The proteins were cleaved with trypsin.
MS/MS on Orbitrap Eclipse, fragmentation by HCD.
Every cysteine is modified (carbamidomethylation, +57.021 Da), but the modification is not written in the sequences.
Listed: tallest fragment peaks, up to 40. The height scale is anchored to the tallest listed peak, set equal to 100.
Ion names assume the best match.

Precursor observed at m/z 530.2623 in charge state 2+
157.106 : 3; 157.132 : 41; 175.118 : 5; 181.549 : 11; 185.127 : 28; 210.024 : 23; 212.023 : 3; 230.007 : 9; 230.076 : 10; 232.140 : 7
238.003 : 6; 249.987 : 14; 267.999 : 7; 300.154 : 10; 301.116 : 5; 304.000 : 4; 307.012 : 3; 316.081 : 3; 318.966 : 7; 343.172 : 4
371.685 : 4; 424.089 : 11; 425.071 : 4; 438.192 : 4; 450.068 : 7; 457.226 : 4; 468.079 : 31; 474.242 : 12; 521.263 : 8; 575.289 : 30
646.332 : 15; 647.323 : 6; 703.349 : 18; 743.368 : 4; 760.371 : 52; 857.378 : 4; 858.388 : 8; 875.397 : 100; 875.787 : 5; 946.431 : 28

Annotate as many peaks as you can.
y1 (175.118), y2 (232.140), y4 (474.242), y5 (575.289), y6 (646.332), y7 (703.349), y8 (760.371), y9 (875.397), y10 (946.431), b2 (185.127), b3 (300.154), y1-H2O (157.106), y3-NH3 (343.172), y8-H2O++ (371.685), y9-H2O (857.378), a2 (157.132), prec-H2O++ (521.263), int. DGG (230.076), int. ADGG (301.116)

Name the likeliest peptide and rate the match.
LADGGATNQGR
Estimated confidence: 99%

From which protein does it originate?
Galectin-3-binding protein (LGALS3BP, Q08380), residues 26 to 36.